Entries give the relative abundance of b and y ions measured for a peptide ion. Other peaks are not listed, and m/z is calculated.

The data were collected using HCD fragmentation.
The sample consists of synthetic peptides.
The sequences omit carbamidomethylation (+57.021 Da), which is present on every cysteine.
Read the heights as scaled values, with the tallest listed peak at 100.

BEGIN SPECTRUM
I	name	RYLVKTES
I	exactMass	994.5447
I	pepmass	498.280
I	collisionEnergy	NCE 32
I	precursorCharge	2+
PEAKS
#1 {106.050, 6} (y1)
#2 {235.092, 5} (y2)
#3 {320.172, 3} (b2)
#4 {336.140, 8} (y3)
#5 {381.237, 31} (b6^2)
#6 {433.256, 18} (b3)
#7 {445.758, 26} (b7^2)
#8 {464.235, 9} (y4)
#9 {532.324, 88} (b4)
#10 {660.419, 100} (b5)
#11 {761.467, 12} (b6)
END SPECTRUM

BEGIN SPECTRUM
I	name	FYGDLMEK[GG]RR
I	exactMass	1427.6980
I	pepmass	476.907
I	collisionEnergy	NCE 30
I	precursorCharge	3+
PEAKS
#1 {175.119, 3} (y1)
#2 {287.183, 3} (y3^2)
#3 {311.139, 2} (b2)
#4 {473.766, 28} (y6^2)
#5 {531.280, 5} (y7^2)
#6 {559.790, 100} (y8^2)
#7 {641.322, 61} (y9^2)
END SPECTRUM

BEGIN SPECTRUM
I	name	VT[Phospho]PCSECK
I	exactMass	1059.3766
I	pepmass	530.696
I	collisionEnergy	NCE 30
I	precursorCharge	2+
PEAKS
#1 {147.113, 4} (y1)
#2 {281.090, 30} (b2)
#3 {307.143, 15} (y2)
#4 {390.654, 48} (y6^2)
#5 {436.186, 2} (y3)
#6 {523.218, 14} (y4)
#7 {683.249, 26} (y5)
#8 {780.302, 100} (y6)
END SPECTRUM

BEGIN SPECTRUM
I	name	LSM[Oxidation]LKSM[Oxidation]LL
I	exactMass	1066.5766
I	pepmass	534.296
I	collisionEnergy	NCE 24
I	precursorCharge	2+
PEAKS
#1 {132.102, 38} (y1)
#2 {201.123, 52} (b2)
#3 {245.186, 36} (y2)
#4 {348.159, 30} (b3)
#5 {412.206, 64} (b7^2)
#6 {434.238, 46} (y7^2)
#7 {461.243, 30} (b4)
#8 {468.748, 100} (b8^2)
#9 {477.754, 78} (y8^2)
#10 {589.338, 15} (b5)
#11 {607.348, 42} (y5)
#12 {720.432, 57} (y6)
#13 {823.405, 72} (b7)
#14 {867.468, 78} (y7)
#15 {936.489, 54} (b8)
#16 {954.500, 70} (y8)
END SPECTRUM

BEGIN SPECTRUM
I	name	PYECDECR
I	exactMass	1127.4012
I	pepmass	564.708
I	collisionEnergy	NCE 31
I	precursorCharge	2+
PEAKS
#1 {175.119, 7} (y1)
#2 {261.123, 29} (b2)
#3 {335.150, 13} (y2)
#4 {390.166, 10} (b3)
#5 {464.192, 13} (y3)
#6 {516.182, 3} (y7^2)
#7 {579.219, 12} (y4)
#8 {739.250, 40} (y5)
#9 {868.292, 100} (y6)
#10 {1031.356, 76} (y7)
END SPECTRUM

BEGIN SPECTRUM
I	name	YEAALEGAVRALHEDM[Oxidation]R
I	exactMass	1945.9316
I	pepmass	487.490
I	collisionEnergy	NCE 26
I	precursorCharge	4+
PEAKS
#1 {293.113, 51} (b2)
#2 {322.154, 20} (y2)
#3 {352.145, 5} (y5^2)
#4 {364.150, 8} (b3)
#5 {424.216, 6} (y11^3)
#6 {435.187, 2} (b4)
#7 {437.181, 2} (y3)
#8 {467.230, 9} (y12^3)
#9 {504.924, 40} (y13^3)
#10 {522.256, 4} (y8^2)
#11 {528.603, 28} (y14^3)
#12 {552.283, 100} (y15^3)
#13 {566.224, 5} (y4)
#14 {571.790, 4} (y9^2)
#15 {595.297, 11} (y16^3)
#16 {607.309, 6} (y10^2)
#17 {635.820, 66} (y11^2)
#18 {700.341, 64} (y12^2)
#19 {703.283, 3} (y5)
#20 {756.883, 36} (y13^2)
#21 {792.402, 13} (y14^2)
END SPECTRUM

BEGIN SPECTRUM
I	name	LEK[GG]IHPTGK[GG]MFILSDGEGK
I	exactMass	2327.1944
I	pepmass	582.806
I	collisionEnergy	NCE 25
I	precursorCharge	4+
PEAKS
#1 {147.113, 2} (y1)
#2 {204.134, 9} (y2)
#3 {243.134, 11} (b2)
#4 {353.174, 8} (y7^2)
#5 {368.211, 3} (b5^2)
#6 {390.198, 9} (y4)
#7 {409.716, 4} (y8^2)
#8 {455.243, 4} (b10^3)
#9 {485.272, 3} (b3)
#10 {504.266, 22} (b11^3)
#11 {505.225, 14} (y5)
#12 {531.936, 3} (y14^3)
#13 {541.961, 40} (b12^3)
#14 {577.622, 7} (y15^3)
#15 {579.655, 19} (b13^3)
#16 {592.257, 76} (y6)
#17 {616.841, 5} (b9^2)
#18 {647.008, 4} (b15^3)
#19 {682.361, 12} (b10^2)
#20 {696.030, 17} (y17^3)
#21 {705.341, 100} (y7)
#22 {735.415, 12} (b5)
#23 {739.044, 16} (y18^3)
#24 {755.895, 20} (b11^2)
#25 {797.401, 6} (y14^2)
#26 {812.437, 20} (b12^2)
#27 {818.425, 23} (y8)
#28 {868.979, 3} (b13^2)
#29 {965.494, 8} (y9)
END SPECTRUM

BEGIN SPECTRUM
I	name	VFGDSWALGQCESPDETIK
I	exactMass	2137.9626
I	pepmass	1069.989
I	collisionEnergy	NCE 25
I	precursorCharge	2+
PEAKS
#1 {147.113, 6} (y1)
#2 {247.144, 3} (b2)
#3 {260.197, 1} (y2)
#4 {361.245, 8} (y3)
#5 {419.193, 6} (b4)
#6 {506.225, 2} (b5)
#7 {692.304, 8} (b6)
#8 {702.367, 29} (y6)
#9 {763.341, 14} (b7)
#10 {789.399, 19} (y7)
#11 {817.380, 9} (y14^2)
#12 {860.896, 4} (y15^2)
#13 {876.425, 19} (b8)
#14 {918.441, 12} (y8)
#15 {933.446, 5} (b9)
#16 {946.920, 5} (y17^2)
#17 {1020.454, 10} (y18^2)
#18 {1061.505, 25} (b10)
#19 {1078.472, 33} (y9)
#20 {1206.531, 14} (y10)
#21 {1263.552, 100} (y11)
#22 {1350.578, 3} (b12)
#23 {1376.636, 46} (y12)
#24 {1437.610, 9} (b13)
#25 {1447.673, 35} (y13)
#26 {1633.753, 9} (y14)
#27 {1720.785, 2} (y15)
END SPECTRUM